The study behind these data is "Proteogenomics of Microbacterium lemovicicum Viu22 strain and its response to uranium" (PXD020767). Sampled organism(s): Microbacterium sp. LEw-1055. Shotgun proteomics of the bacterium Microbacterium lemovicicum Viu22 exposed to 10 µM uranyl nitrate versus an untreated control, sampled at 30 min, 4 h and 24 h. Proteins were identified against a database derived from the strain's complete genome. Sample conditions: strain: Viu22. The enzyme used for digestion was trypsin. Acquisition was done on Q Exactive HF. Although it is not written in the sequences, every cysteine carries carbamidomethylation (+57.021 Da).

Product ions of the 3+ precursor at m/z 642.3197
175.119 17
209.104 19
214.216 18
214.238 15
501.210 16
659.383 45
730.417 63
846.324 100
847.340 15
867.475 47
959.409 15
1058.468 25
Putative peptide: GRDGDETDIVHATAAQLR
Confidence: 90%
Error: -1.3 ppm | Bond coverage: 7 of 17 | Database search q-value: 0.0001
Explained peaks: 175.119 y1; 209.104 internal-HA; 501.210 b5; 659.383 y6; 730.417 y7; 846.324 b8; 867.475 y8; 959.409 b9; 1058.468 b10